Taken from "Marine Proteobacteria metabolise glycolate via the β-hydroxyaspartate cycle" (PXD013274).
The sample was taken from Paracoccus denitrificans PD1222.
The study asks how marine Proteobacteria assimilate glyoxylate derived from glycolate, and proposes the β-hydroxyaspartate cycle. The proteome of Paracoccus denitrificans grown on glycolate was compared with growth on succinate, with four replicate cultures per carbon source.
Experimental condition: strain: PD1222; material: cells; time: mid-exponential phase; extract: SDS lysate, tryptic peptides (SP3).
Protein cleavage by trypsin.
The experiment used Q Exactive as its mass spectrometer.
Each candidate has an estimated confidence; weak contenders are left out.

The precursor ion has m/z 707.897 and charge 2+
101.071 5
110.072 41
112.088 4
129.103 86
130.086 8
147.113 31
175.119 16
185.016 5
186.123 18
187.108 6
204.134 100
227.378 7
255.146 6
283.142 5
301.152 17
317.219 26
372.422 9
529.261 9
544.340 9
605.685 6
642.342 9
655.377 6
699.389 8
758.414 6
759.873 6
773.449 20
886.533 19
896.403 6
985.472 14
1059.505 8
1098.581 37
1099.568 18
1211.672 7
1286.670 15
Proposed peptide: KGDEVITQGGLIGK - high
Share of listed intensity explained: 72%
Backbone bonds with an ion: 8 of 13
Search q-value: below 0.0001
Protein match: Sec translocon accessory complex subunit YajC (Pden_1417, A1B1X4)
Matched peaks: 101.071 is immonium Q | 129.103 is y1-H2O+ | 130.086 is y1-NH3+ | 147.113 is y1+ | 186.123 is b2+ | 187.108 is y2-NH3+ | 204.134 is y2+ | 283.142 is b3-H2O+ | 301.152 is b3+ | 317.219 is y3+ | 529.261 is b5+ | 544.340 is y6+ | 642.342 is b6+ | 655.377 is y7-NH3+ | 699.389 is parent-NH3++ | 773.449 is y8+ | 886.533 is y9+ | 1098.581 is b11+ | 1211.672 is b12+